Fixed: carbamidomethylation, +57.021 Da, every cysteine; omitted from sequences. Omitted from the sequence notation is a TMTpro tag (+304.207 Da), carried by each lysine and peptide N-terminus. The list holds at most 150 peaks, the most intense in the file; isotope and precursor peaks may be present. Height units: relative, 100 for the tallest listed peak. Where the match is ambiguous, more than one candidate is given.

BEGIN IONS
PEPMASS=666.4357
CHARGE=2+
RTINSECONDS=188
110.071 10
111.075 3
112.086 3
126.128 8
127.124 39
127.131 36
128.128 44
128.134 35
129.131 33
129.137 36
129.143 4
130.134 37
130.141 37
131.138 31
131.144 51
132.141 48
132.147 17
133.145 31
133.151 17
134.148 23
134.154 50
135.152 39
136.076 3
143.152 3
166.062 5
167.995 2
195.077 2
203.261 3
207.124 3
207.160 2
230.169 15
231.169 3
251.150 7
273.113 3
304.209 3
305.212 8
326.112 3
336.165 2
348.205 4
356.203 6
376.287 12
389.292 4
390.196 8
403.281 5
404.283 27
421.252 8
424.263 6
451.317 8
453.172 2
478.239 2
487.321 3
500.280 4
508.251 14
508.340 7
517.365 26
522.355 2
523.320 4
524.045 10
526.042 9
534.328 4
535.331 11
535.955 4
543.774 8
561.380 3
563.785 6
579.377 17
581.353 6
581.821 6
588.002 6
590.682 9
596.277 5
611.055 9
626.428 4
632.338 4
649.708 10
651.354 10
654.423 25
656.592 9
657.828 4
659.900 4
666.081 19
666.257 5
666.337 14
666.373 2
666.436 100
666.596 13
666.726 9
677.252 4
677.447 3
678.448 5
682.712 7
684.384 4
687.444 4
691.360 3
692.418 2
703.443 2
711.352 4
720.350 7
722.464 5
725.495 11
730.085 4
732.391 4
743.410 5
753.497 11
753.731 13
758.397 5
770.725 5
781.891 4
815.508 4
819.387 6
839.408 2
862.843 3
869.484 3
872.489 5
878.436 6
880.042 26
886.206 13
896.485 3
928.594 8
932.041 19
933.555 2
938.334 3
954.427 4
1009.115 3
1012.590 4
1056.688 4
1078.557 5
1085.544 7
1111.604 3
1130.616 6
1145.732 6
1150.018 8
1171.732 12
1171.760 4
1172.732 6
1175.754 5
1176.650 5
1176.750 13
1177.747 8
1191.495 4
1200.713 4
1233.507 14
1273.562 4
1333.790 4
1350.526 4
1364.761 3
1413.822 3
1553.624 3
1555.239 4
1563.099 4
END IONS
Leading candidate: VIHVAGK
Assignment confidence: 99%
Runners-up: none
PTMs: only the fixed ones
Elemental formula: C49[13C]14H108N12[15N]4O14
Protein match: Ataxin-10 (ATXN10, Q9UBB4)
Protein's organism: Homo sapiens
Annotation: 110.071 imm. H, 111.075 imm. H iso1, 126.128 reporter, 127.124 reporter, 127.131 reporter, 128.128 reporter, 128.134 reporter, 129.131 reporter, 129.137 reporter, 129.143 reporter, 130.134 reporter, 130.141 reporter, 131.138 reporter, 131.144 reporter, 132.141 reporter, 132.147 reporter, 133.145 reporter, 133.151 reporter, 134.148 reporter, 134.154 reporter, 135.152 reporter, 305.212 cleaved tag, 376.287 a1, 404.283 b1, 421.252 int. IHVA, 451.317 y1, 508.340 y2, 517.365 b2, 579.377 y3, 626.428 a3, 654.423 b3, 666.436 precursor(2+), 678.448 y4, 725.495 a4, 753.497 b4, 815.508 y5, 928.594 y6

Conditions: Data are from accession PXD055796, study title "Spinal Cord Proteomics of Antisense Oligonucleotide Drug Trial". The biological source of the sample is Homo sapiens. Experimental condition: run type: fraction series; material: spinal cord tissue; extract: high-pH reversed-phase peptide fraction; fraction: 25. Digested with trypsin. Fragmentation by HCD; spectra measured on Orbitrap Astral.